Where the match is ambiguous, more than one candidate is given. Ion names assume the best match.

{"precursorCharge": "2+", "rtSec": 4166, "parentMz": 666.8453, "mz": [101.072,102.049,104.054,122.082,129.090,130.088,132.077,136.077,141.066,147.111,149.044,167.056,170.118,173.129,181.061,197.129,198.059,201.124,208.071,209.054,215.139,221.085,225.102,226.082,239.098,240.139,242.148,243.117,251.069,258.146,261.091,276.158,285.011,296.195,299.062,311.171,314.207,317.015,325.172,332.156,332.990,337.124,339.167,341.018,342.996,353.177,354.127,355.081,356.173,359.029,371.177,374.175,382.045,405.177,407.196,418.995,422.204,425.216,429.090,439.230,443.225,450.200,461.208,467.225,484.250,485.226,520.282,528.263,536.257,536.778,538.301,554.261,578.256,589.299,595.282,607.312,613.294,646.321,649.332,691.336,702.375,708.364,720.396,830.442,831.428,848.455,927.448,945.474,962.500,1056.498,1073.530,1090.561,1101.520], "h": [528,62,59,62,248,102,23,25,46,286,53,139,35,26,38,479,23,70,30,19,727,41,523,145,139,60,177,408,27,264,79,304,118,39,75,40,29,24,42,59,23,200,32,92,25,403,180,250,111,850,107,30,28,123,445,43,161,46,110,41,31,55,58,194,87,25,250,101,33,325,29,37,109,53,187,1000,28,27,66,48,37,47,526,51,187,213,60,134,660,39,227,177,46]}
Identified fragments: 147.111 (y1+ +K) | 276.158 (y2+ +E) | 407.196 (y3+ +M) | 520.282 (y4+ +L) | 607.312 (y5+ +S) | 720.396 (y6+ +I) | 848.455 (y7+ +Q) | 962.500 (y8+ +N) | 1090.561 (y9+ +Q) | 613.294 (b5+) | 130.088 (y1-NH3+) | 258.146 (y2-H2O+) | 589.299 (y5-H2O+) | 702.375 (y6-H2O+) | 830.442 (y7-H2O+) | 831.428 (y7-NH3+) | 945.474 (y8-NH3+) | 1073.530 (y9-NH3+) | 536.778 (y9-H2O++) | 353.177 (b3-H2O+) | 467.225 (b4-H2O+) | 595.282 (b5-H2O+) | 708.364 (b6-H2O+) | 215.139 (a2+) | 173.129 (int(IS-CO)) | 201.124 (int(IS)) | 242.148 (int(LQ)) | 261.091 (int(ME)) | 296.195 (int(ISL-H2O)) | 314.207 (int(ISL)) | 374.175 (int(LME)) | 443.225 (int(NQIS)) | 461.208 (int(SLME)) | 484.250 (int(LQNQ)) | 101.072 (Imm-Q) | 104.054 (Imm-M)
Proposed peptide: ELQNQISLMEK
Confidence in the match: 99%
Competing matches: none in contention
Chemical formula: C56H97N15O20S
Monoisotopic mass: 1331.6755 Da
Precursor error: +0.4 ppm
Bonds covered: 9 of 10
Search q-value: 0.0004
Protein's organism: Paramecium tetraurelia
Neutral mass: 1331.676 Da
Residues whose order the peaks leave open: E1-L2

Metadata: Source organism: Paramecium tetraurelia. Sample details: material: whole-cell extract; time: beginning of sexual cycle (meiosis); medium: WGP medium, then starved; extract: anti-FLAG immunoprecipitate. Protease used: trypsin. Spectra were acquired on Q Exactive.